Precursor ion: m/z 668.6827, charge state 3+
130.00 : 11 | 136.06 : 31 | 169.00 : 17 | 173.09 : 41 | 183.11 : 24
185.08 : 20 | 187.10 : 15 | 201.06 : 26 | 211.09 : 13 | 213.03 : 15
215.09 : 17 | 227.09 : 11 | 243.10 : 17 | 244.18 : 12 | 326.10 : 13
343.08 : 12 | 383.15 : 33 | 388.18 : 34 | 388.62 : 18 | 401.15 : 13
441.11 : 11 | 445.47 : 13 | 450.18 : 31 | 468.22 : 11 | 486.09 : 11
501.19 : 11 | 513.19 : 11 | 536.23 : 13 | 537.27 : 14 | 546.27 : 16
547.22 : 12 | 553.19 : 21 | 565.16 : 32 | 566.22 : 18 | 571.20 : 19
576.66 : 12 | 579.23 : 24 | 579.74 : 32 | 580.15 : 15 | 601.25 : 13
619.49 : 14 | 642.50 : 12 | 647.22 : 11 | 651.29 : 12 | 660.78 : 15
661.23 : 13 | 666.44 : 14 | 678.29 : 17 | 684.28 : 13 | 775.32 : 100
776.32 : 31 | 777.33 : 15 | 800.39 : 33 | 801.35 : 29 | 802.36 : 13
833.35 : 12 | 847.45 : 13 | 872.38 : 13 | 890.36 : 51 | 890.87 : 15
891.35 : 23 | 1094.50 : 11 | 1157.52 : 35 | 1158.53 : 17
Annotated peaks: y4 450.18, y5 565.16, y6 678.29, y7 775.32, y7 2+ 388.18, y8 890.36, y11 1157.52, y11 2+ 579.74, y12 2+ 660.78, b2 243.10, b4 401.15, b6 571.20, b7 684.28, b8 847.45, b4-H2O 383.15, a2 215.09, imm Y 136.06, y7 isotope 776.32, y11 isotope 1158.53
Call: Q[+0.9840]IASLGIYPAVDPLDSTSR
Certainty: 99%
Precursor error: +2.6 ppm; Share of listed intensity explained: 44%; Residues whose order the peaks leave open: Q1-I2, A3-S4, L5-G6, P9-V11, S16-R19

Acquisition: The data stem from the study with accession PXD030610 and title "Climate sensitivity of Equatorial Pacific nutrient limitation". Surface-seawater microbial communities were sampled at five major sites along a tropical Pacific transect running from iron-limited to nitrogen-limited waters, alongside nutrient-addition bioassays and fluorescence measurements. The metaproteomes, focused on Prochlorococcus nutrient-stress and photosystem proteins, were compared across the iron-to-nitrogen limitation transition. Sample conditions: organism: marine plankton community; material: filtered near-surface seawater particles. The proteins underwent trypsin digestion. Instrument | Orbitrap Fusion. The fragment scans are low resolution (about ±0.5 m/z).